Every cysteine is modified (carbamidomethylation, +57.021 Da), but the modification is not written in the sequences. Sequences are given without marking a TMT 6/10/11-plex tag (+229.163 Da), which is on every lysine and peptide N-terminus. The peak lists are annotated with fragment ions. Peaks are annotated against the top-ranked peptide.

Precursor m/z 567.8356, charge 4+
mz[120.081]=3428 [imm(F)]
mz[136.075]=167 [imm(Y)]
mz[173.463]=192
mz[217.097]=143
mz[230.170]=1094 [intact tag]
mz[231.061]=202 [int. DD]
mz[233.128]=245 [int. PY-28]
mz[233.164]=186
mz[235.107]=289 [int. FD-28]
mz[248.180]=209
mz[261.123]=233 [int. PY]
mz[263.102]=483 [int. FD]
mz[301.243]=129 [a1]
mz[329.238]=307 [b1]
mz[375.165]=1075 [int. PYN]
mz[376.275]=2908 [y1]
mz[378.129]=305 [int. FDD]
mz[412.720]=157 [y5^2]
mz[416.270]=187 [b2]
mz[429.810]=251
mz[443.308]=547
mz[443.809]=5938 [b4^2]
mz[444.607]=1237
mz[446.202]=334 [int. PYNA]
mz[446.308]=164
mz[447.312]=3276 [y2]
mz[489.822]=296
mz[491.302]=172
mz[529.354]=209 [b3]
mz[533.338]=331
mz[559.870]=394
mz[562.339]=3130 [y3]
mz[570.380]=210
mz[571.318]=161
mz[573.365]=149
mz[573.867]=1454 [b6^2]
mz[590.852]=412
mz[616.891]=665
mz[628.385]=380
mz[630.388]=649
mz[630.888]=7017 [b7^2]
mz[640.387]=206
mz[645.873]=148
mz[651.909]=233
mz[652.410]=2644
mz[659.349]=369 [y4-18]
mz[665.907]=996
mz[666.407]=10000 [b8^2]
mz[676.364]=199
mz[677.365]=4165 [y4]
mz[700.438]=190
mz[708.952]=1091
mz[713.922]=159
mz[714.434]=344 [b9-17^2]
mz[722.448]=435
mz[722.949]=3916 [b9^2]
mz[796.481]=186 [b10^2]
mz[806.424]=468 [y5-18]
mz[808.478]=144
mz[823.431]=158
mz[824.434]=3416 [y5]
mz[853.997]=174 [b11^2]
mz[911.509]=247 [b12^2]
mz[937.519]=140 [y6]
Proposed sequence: VSIKPYNALFDDAK 99%
Modified residues: only the fixed ones | Error: -0.0 ppm | Intensity explained: 81% | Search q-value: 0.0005 | Protein: Probable Xaa-Pro aminopeptidase P (CTHT_0022480, G0S4E0) | Position in protein: 351-364 | Protein's organism: Chaetomium thermophilum | Order not shown by the fragments: P5-Y6

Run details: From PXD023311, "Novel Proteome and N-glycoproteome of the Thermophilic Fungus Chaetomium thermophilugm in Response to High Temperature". Source species: Thermochaetoides thermophila. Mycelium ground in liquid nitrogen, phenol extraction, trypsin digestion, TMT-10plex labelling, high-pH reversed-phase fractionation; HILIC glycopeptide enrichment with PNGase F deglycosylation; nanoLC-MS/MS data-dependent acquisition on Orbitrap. Recorded for this sample: strain: CGMCC 3.17990; material: mycelium; medium: CCM medium; time: 3 days growth; temperature: 30, 50 and 55 °C mixed in one TMT set; fraction: 16. Cleavage enzyme: trypsin. The instrument was Q Exactive Plus, and the fragmentation method was HCD.